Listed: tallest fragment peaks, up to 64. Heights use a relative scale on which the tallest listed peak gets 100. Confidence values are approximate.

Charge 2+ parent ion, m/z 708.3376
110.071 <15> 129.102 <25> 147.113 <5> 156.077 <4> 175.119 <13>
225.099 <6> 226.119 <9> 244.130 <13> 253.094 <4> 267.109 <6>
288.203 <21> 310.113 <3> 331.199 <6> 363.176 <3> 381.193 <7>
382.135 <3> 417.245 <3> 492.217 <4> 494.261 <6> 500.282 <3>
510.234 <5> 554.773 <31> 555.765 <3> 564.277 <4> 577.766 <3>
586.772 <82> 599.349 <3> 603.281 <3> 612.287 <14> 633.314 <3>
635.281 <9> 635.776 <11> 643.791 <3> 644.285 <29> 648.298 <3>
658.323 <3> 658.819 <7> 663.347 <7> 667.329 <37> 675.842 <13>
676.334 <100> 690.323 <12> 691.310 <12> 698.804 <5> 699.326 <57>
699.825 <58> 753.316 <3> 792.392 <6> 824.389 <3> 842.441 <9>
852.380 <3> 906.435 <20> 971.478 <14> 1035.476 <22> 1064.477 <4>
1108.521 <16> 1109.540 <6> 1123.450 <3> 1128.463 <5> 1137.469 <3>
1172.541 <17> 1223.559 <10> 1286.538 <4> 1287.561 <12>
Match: KN(deam)HENEVM(ox)ELR
Confidence: 90%
Elemental formula: C57H94N18O22S
Calculated mass: 1414.6511 Da
Cleavages seen: 10 of 10
Precursor neutral mass: 1414.661 Da
Ion assignments:
| m/z | ion |
|---|---|
| 676.334 | precursor-CH4SO++ |
| 586.772 | y9++ |
| 699.825 | precursor-NH3++ |
| 699.326 | precursor-H2O++ |
| 554.773 | y9-CH4SO++ |
| 644.285 | y10++ |
| 1035.476 | y8 |
| 288.203 | y2 |
| 906.435 | y7 |
| 1172.541 | y9 |
| 110.071 | Imm-H |
| 971.478 | y8-CH4SO |
| 612.287 | y10-CH4SO++ |
| 244.130 | b2 |
| 175.119 | y1 |
| 1287.561 | y10 |
| 635.776 | y10-NH3++ |
| 1223.559 | y10-CH4SO |
| 635.281 | y10-H2O++ |
| 842.441 | y7-CH4SO |
| 226.119 | b2-H2O |
| 663.347 | y5 |
| 381.193 | b3 |
| 267.109 | internal HE |
| 792.392 | y6 |
| 225.099 | internal N(deam)H-CO |
| 1128.463 | b9 |
| 510.234 | b4 |
| 253.094 | internal N(deam)H |
| 492.217 | b4-H2O |
| 564.277 | y4 |
| 382.135 | internal N(deam)HE |
| 753.316 | b6 |
| 577.766 | y9-H2O++ |
| 824.389 | a7 |
| 852.380 | b7 |
| 363.176 | b3-H2O |
| 599.349 | y5-CH4SO |
| 417.245 | y3 |
| 500.282 | y4-CH4SO |

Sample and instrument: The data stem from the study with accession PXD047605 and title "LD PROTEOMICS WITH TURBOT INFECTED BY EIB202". Sample source (organism): Scophthalmus maximus. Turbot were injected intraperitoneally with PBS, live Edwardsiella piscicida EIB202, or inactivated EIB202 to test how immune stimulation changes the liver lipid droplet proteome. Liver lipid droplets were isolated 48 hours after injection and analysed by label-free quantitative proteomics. Sample conditions: material: liver lipid droplets; time: 48 hours post-injection; treatment: PBS injection (control). Proteolytic enzyme: trypsin. Mass spectrometer Q Exactive HF, fragmentation HCD.